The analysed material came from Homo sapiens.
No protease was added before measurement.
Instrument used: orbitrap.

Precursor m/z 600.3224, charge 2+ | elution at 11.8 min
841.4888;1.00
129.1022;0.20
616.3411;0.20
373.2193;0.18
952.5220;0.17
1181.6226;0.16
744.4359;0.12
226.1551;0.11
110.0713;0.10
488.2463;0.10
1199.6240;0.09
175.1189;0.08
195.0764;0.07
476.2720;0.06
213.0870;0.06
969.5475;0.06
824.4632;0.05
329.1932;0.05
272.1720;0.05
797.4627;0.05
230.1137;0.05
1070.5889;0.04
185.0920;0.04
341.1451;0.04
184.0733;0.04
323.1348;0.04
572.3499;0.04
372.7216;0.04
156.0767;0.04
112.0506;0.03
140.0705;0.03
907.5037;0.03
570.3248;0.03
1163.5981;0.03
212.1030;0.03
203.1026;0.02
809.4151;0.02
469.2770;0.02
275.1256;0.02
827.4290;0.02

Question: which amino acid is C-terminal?
Arginine, R.

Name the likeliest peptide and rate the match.
ETQPKKDTPR (very strong)

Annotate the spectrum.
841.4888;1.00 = y7
129.1022;0.20 = n/a
616.3411;0.20 = y5
373.2193;0.18 = y3
952.5220;0.17 = y8-NH3
1181.6226;0.16 = n/a
744.4359;0.12 = y6
226.1551;0.11 = int. PK
110.0713;0.10 = n/a
488.2463;0.10 = y4
1199.6240;0.09 = n/a
175.1189;0.08 = y1
195.0764;0.07 = n/a
476.2720;0.06 = y8-H2O(2+)
213.0870;0.06 = b2-H2O
969.5475;0.06 = y8
824.4632;0.05 = y7-NH3
329.1932;0.05 = n/a
272.1720;0.05 = y2
797.4627;0.05 = n/a
230.1137;0.05 = int. TQ
1070.5889;0.04 = y9
185.0920;0.04 = n/a
341.1451;0.04 = b3-H2O
184.0733;0.04 = n/a
323.1348;0.04 = n/a
572.3499;0.04 = n/a
372.7216;0.04 = y6(2+)
156.0767;0.04 = n/a
112.0506;0.03 = n/a
140.0705;0.03 = n/a
907.5037;0.03 = n/a
570.3248;0.03 = int. PKKDT
1163.5981;0.03 = n/a
212.1030;0.03 = int. TQ-H2O
203.1026;0.02 = a2
809.4151;0.02 = b7-H2O
469.2770;0.02 = int. PKKD
275.1256;0.02 = n/a
827.4290;0.02 = b7